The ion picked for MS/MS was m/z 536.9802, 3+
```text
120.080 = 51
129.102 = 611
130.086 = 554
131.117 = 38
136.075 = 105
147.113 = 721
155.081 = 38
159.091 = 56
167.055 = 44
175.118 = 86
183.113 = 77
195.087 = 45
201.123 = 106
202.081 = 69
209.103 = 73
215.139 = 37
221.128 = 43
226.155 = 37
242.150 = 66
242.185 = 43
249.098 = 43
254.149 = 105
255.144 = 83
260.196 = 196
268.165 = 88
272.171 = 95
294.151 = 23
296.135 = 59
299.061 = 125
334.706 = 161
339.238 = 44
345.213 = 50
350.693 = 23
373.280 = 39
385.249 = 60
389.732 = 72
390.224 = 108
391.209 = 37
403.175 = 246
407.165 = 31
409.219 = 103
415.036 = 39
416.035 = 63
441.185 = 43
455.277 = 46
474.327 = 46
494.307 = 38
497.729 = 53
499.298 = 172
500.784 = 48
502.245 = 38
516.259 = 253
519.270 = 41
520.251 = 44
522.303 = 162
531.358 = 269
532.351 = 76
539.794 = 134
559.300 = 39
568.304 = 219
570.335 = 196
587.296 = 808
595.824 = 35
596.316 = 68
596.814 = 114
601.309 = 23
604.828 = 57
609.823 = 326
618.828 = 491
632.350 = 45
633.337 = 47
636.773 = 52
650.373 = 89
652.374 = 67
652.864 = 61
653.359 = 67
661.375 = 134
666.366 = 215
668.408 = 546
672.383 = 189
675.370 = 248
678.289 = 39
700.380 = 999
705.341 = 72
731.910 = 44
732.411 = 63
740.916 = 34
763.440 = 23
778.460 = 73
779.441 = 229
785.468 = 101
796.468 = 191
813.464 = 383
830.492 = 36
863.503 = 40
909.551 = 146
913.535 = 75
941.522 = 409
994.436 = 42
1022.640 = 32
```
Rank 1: RMDIALLQHGTLLK
Certainty: very strong, 99%
Formula: C71H125N21O19S; Precursor error: +0.4 ppm; Explained intensity: 70%; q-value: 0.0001; Source protein: Nucleolar protein 6 (NOP6, Q07623); Location: 131-144; Protein's organism: Saccharomyces cerevisiae; Residues whose order the peaks leave open: R1-D3
Assignments:
b6 700.380
b5 587.296
y1 147.113
y1-H2O 129.102
y1-NH3 130.086
y6 668.408
b11^2 618.828
b8 941.522
b7 813.464
b11-H2O^2 609.823
b4 516.259
b12^2 675.370
b3 403.175
y7-NH3 779.441
b10^2 568.304
b12-H2O^2 666.366
y2 260.196
y7 796.468
a6 672.383
y6^2 334.706
y8 909.551
b9^2 539.794
y7-NH3^2 390.224
int HGTL 409.219
a7 785.468
y7-H2O 778.460
y7-H2O^2 389.732
int LQ 242.150
b13^2 13C 732.411
int HGT 296.135
y4 474.327
y8^2 455.277
int HG 195.087
b13^2 731.910
y2-H2O 242.185
b10-H2O^2 559.300
y3 373.280
int TL 215.139
y9 1022.640
b5^2 294.151
b6^2 350.693

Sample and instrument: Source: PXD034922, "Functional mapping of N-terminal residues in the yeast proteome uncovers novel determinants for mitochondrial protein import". The material is from Saccharomyces cerevisiae. Experimental condition: strain: BY4741; material: cells; genotype: NAT3-protein A tagged; treatment: bait Nat3p (NatB); extract: IgG affinity purification of translating ribosomes (sel-TRAP). enzyme=trypsin. Fragment spectra were generated by HCD and measured on Q Exactive.